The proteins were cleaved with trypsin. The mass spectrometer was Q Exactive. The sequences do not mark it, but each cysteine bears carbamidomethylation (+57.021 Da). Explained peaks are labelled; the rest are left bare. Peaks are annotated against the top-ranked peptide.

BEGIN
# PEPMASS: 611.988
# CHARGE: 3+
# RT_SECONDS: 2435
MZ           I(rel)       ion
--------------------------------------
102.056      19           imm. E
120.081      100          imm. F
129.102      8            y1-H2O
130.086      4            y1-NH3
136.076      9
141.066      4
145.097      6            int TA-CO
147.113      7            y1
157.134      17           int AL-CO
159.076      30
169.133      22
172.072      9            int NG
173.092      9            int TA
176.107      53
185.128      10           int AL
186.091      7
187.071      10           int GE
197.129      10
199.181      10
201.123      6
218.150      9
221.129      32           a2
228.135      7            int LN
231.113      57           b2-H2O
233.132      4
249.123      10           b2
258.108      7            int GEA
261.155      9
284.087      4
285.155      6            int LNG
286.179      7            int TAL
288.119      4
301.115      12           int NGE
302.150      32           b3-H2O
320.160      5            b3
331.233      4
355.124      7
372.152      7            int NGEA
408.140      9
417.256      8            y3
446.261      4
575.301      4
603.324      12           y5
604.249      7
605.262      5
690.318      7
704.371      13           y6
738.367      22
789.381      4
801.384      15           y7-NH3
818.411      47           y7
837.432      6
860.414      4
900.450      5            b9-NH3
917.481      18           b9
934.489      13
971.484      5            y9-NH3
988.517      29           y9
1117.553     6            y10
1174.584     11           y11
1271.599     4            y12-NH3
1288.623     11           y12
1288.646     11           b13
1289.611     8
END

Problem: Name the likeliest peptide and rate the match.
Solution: FTALLNGEAVNTGENRK
Confidence: very high, 99%
Probable co-eluting peptide: TGEPVYEDIAK, 2+, precursor 611.30. Ions: b2 at 159.08; y2 at 218.15; b3 at 288.12; y3 at 331.23; y4 at 446.26; y5 at 575.30; y6 at 738.37; y7 at 837.43; y8 at 934.49